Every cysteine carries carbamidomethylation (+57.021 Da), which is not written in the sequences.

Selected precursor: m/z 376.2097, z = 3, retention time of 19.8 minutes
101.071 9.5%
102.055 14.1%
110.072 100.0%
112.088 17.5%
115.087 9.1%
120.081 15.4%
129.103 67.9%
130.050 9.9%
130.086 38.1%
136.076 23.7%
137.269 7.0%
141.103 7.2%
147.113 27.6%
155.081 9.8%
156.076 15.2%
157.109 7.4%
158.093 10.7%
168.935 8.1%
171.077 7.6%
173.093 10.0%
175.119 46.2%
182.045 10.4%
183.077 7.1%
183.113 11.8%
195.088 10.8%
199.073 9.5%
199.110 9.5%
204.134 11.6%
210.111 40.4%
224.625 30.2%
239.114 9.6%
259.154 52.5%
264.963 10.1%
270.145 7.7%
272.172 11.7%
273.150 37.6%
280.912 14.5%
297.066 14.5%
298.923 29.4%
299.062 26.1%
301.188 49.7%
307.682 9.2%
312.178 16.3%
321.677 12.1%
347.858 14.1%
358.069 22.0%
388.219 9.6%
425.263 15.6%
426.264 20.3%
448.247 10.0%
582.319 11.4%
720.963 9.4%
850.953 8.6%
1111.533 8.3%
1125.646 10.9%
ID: GHRPPPPSPGK (almost certain, 99%)
PTMs: none
Chemical formula: C50H79N17O13
Precursor error: +2.6 ppm
Matched intensity: 41%
Bonds covered: 8 of 10
Protein: Glycerol-3-phosphate 2-O-acyltransferase 4 (GPAT4, Q9LMM0)
Taxon: Arabidopsis thaliana
Precursor neutral mass: 1125.607 Da
Stretches of unproven order: G1-H2, R3-P4
Assigned peaks: 110.072 immonium H, 129.103 y1-H2O, 301.188 y3, 130.086 y1-NH3, 273.150 b5++, 224.625 b4++, 147.113 y1, 112.088 immonium R-NH3, 321.677 b6++, 204.134 y2, 582.319 y6, 195.088 b2, 388.219 y4

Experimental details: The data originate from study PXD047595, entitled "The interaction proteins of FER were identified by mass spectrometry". The biological material was derived from Arabidopsis thaliana. Conditions of this sample: genotype: FER-GFP transgenic; treatment: FER-GFP pull-down. The proteins were cleaved with trypsin. The peptide ions were fragmented by HCD; the mass spectrometer was Q Exactive Plus.